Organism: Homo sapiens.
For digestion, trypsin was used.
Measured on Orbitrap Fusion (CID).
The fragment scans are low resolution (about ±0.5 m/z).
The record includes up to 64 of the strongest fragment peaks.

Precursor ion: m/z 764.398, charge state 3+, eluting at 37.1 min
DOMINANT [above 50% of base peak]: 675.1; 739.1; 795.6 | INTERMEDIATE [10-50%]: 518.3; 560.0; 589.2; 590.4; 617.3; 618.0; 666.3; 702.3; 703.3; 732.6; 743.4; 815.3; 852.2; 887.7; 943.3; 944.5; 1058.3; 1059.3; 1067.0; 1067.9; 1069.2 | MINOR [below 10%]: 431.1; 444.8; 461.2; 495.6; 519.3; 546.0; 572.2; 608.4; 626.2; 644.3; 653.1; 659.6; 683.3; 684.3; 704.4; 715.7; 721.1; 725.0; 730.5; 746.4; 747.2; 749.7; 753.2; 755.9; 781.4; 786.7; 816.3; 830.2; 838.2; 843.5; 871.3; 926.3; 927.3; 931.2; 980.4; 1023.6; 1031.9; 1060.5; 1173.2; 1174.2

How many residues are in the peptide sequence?
Number of residues: 19.

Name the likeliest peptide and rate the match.
[+229.1629]-SRTSVQTEDDQLIAGQSAR
Estimated probability: 0.99
Could also be: -

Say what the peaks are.
675.1 b10++
739.1 b11++
795.6 b12++
589.2 y6+
852.2 b13++
702.3 y7+
617.3 b9++
943.3 y9+
743.4 b5-NH3+
887.7 b14++
1058.3 y10+
560.0 b8++
1059.3 y10+ 13C
518.3 y5+
703.3 y7+ 13C
590.4 y6+ 13C
666.3 b10-NH3++ or b10-H2O++
815.3 y8+
1023.6 b17++
816.3 y8+ 13C
684.3 y7-H2O+
572.2 y6-NH3+
519.3 y5+ 13C
644.3 b4-NH3+
461.2 y4+